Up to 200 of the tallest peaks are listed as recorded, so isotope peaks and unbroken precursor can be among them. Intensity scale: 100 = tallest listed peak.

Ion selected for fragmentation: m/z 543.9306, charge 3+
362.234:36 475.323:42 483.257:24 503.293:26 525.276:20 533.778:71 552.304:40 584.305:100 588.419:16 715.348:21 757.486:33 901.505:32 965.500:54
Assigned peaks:
362.23 y3 +SKK
475.32 y4 +L
588.42 y5 +I
965.50 y8 +DDM[+15.9949]
483.26 y8++
533.78 y9++ +T
584.31 y10++ +T
715.35 y12++ +DF
901.51 y8-CH4SO
552.30 y10-CH4SO++
Peptide candidates: {"EADFTTDDM[+15.9949]ILSKK": 0.99}
Mods: oxidation on M9; Calculated monoisotopic mass: 1628.7604 Da; Mass error: +5.9 ppm; Intensity explained: 85%; Bond coverage: 7 of 13

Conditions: In terms of species, the sample is from Arabidopsis thaliana. Sample details: strain: Col-0; time: 2.5 weeks growth; medium: soil, 16 hour photoperiod. Digestion enzyme: trypsin. What were the spectra measured on? Q Exactive.